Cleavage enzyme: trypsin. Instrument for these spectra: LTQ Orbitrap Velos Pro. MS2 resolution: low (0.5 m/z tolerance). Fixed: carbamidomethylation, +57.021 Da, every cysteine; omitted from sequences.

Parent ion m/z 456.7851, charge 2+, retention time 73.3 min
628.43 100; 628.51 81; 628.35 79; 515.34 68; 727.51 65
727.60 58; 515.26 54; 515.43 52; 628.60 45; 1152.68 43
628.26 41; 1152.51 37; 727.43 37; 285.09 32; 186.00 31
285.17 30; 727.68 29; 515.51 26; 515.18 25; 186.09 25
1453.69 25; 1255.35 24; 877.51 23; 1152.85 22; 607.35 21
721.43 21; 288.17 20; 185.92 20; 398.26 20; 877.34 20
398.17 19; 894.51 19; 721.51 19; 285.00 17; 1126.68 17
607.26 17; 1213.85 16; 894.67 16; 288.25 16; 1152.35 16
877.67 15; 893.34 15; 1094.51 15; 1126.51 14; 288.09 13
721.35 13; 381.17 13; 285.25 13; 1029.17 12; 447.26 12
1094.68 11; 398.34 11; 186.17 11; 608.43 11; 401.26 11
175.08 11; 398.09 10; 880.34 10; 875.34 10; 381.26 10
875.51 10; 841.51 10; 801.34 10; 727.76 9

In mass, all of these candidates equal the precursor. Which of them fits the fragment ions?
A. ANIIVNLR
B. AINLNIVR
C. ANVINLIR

C
Count the b and y ions that match: 5 for A, 2 for B and 10 for C.

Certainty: 0.99
Ion assignments: {"175.08": "y1", "186.00": "b2", "285.09": "b3", "288.17": "y2", "381.17": "b4-NH3", "398.26": "b4", "401.26": "y3", "515.34": "y4", "607.35": "b6-H2O", "608.43": "b6-H2O 13C", "628.43": "y5", "721.43": "b7-NH3", "727.51": "y6", "841.51": "y7"}